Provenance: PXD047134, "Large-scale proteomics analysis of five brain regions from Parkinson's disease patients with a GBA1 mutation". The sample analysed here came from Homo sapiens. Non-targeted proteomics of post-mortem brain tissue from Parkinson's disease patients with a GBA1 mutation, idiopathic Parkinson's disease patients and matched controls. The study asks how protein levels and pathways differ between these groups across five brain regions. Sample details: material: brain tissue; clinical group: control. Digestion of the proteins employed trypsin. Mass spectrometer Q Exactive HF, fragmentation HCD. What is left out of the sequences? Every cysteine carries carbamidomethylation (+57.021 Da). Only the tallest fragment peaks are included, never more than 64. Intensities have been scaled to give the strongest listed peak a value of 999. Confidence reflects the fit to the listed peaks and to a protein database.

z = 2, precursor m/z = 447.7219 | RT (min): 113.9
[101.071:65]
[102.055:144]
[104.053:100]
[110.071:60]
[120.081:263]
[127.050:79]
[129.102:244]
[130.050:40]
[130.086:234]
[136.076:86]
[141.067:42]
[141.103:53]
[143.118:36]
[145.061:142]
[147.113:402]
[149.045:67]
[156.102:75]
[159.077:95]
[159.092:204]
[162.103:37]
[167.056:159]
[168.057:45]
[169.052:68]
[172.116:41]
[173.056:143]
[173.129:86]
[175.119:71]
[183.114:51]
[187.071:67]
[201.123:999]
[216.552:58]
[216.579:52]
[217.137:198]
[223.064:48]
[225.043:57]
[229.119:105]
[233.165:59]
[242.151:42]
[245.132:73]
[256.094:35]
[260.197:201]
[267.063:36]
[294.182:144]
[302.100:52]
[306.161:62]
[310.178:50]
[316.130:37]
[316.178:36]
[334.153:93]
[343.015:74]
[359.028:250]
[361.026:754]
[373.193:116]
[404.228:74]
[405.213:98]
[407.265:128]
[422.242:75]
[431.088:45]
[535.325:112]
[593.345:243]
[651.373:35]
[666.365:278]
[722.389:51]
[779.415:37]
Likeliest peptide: DGEWFIK
Reliability: high, 99%
PTMs: none
Molecular formula: C43H59N9O12
Theoretical neutral mass: 893.4283 Da
Mass error: +1.0 ppm
Cleavages seen: 6 of 6
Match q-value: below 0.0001
From protein: Disks large-associated protein 3 (DLGAP3, O95886)
Residues: 794-800
Observed mass: 893.429 Da
Residues the ladder does not order: none
Interpreted peaks: 102.06 imm. E; 120.08 imm. F; 129.10 y1-H2O; 130.09 y1-NH3; 145.06 a2; 147.11 y1; 159.09 imm. W; 173.06 b2; 260.20 y2; 302.10 b3; 407.27 y3; 593.35 y4; 722.39 y5; 779.42 y6